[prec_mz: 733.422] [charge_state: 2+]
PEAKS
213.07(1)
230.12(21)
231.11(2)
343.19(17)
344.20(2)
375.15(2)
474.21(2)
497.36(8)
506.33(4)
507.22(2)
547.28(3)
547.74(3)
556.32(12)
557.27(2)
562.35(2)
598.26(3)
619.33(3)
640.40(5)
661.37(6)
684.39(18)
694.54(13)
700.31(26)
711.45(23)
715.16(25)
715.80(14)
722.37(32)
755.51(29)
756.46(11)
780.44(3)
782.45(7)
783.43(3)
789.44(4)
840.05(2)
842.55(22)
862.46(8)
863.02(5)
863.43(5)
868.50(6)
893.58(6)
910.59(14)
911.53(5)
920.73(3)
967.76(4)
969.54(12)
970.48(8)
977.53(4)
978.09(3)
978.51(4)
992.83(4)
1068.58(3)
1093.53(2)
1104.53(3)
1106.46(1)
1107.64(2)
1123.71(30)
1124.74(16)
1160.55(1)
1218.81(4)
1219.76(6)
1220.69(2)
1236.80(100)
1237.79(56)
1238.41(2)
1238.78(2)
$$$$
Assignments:
y2-17	213.07
y2	230.12
y3	343.19
b5	497.36
y6	556.32
y6 13C	557.27
b6	598.26
y7	684.39
b7-17	694.54
b7	711.45
y8	755.51
y8 13C	756.46
b8	782.45
b8 13C	783.43
y9	868.50
b9-17	893.58
b9	910.59
b9 13C	911.53
y10	969.54
y10 13C	970.48
y11	1068.58
b12	1123.71
b12 13C	1124.74
b13-18	1218.81
b13-17	1219.76
b13-17 13C	1220.69
b13	1236.80
b13 13C	1237.79
Shortlist:
- LLGNVTIAQGGVLPN, probability 0.99
Formula: C65H112N18O20 | Monoisotopic mass: 1464.8300 Da | Intensity explained: 67% | Backbone bonds with an ion: 8 of 14 | Precursor neutral mass: 1464.829 Da | Termini: one end was not made by the enzyme | Order not shown by the fragments: L1-N4, G10-V12, P14-N15

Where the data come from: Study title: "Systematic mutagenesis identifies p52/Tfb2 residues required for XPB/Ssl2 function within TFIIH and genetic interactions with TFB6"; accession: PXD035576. The analysed material came from Saccharomyces cerevisiae. Experimental condition: material: Rad3-protein A immunoprecipitate (TFIIH) from whole-cell extract; medium: CSM minus leucine; extract: IgG pull-down, TEV elution, trypsin digest. Proteolysis: trypsin. Measured on Orbitrap Eclipse. Fragment masses are of low resolution, good to about 0.5 m/z.